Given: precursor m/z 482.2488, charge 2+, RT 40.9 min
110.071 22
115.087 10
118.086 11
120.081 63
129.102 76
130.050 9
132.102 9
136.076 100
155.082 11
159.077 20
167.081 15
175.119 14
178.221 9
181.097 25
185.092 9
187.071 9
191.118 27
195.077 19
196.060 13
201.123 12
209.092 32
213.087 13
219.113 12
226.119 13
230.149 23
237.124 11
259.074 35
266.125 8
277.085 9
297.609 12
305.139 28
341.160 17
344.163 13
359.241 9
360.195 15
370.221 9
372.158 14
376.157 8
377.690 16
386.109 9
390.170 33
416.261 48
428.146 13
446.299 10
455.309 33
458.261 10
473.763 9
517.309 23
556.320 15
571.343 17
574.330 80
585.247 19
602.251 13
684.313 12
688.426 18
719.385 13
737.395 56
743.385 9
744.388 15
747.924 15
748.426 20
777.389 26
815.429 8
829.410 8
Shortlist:
1. EPYGTGLRA (confidence 99%)
PTMs: none; Precursor error: +0.9 ppm; Bond coverage: 5 of 8; Organism: Homo sapiens; Neutral mass: 962.483 Da; Order taken from the database: E1-P2, L7-A9
Fragment annotation:
136.076: immonium Y
209.092: b_2-H2O+
359.241: y_3+
360.195: y_7-H2O++
372.158: b_3-H2O+
390.170: b_3+
416.261: y_4+
517.309: y_5+
556.320: y_6-H2O+
574.330: y_6+
719.385: y_7-H2O+
737.395: y_7+

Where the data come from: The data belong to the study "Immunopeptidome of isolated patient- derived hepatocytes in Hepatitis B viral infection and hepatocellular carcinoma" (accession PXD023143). In terms of species, the sample is from Homo sapiens. Experimental condition: extract: HLA-I bound peptides (immunoprecipitation). Proteolytic digestion was not part of the sample preparation. How were the spectra acquired? On Orbitrap Fusion Lumos, using HCD.